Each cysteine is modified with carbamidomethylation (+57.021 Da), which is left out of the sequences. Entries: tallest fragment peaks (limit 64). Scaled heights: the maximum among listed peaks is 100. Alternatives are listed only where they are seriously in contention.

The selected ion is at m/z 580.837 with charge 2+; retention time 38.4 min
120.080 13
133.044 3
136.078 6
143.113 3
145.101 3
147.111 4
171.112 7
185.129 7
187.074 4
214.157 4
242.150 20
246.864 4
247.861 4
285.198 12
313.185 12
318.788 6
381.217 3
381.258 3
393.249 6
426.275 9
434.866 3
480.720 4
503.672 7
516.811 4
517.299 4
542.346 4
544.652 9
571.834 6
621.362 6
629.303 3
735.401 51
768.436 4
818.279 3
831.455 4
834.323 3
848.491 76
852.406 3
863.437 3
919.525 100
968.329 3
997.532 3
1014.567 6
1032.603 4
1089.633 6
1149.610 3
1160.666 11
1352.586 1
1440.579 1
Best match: AGIALNDLFVK
Chance of being right: 99%
Chemical formula: C54H89N13O15 | Cleavages seen: 8 of 10 | From protein: Glyceraldehyde-3-phosphate dehydrogenase (CEY00_Acc18050, A0A2R6QGG3) | Position in protein: 302-312 | Taxon: Actinidia chinensis | Neutral mass: 1159.659 Da
Ions assigned:
mz,ion
120.080,Imm-F
147.111,y1
171.112,int(GI)
185.129,int(IA)
214.157,a3
242.150,b3
313.185,b4
393.249,y3
426.275,b5
516.811,y9++
571.834,precursor-H2O++
621.362,y5
735.401,y6
768.436,b8
831.455,y7-NH3
848.491,y7
919.525,y8
997.532,b10-NH3
1014.567,b10
1032.603,y9
1089.633,y10
1160.666,precursor

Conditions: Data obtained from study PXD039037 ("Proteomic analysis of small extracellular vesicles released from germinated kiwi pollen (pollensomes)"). Organism of origin: Actinidia chinensis. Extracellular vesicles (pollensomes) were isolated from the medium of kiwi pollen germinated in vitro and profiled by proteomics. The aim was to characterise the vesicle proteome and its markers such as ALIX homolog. Conditions of this sample: material: extracellular vesicles from pollen; treatment: germinated pollen; medium: germination medium (10% sucrose, boric acid, calcium nitrate). Digestion protease: trypsin. The mass spectrometer used for acquisition was TripleTOF 6600.